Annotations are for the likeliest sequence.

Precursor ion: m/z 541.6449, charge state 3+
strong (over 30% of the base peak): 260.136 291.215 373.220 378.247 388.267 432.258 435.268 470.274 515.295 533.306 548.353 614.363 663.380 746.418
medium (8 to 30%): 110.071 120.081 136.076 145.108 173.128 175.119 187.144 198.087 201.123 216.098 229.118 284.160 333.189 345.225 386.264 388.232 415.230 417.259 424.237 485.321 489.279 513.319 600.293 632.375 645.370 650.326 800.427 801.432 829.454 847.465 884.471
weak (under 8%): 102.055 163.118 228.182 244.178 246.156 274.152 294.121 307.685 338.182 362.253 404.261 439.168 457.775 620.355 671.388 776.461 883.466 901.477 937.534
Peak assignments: 145.108: cleaved tag | 173.128: int(TV-CO) | 198.087: int(NT-H2O) | 201.123: int(TV) | 216.098: int(NT) | 229.118: int(ID) | 291.215: y1 | 333.189: b2 | 378.247: y2 | 404.261: a3 | 417.259: y3-H2O | 432.258: b3 | 435.268: y3 | 515.295: b4-H2O | 533.306: b4 | 548.353: y4 | 614.363: b5-H2O | 632.375: b5 | 645.370: y5-H2O | 663.380: y5 | 746.418: b6 | 776.461: y6 | 829.454: b7-H2O | 847.465: b7
Matches:
1) (itraq4)-STVTVNTIDLGSK(itraq4) [secure, 99%]
Modified residues: an iTRAQ 4-plex tag on the N-terminus and an iTRAQ 4-plex tag on K13
Monoisotopic mass: 1621.9130 Da
Precursor error: -0.1 ppm
Matched intensity: 58%
Bonds covered: 11 of 12
Organism: Mus musculus
Neutral mass: 1621.913 Da
Residues whose order the peaks leave open: S1-T2

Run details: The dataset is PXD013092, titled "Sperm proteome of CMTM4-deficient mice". The sample material stems from Mus musculus. Conditions of this sample: material: sperm; itraq mix: Cmtm4 knockout and wild type. The protease used was trypsin. The mass spectrometer used for acquisition was Q Exactive.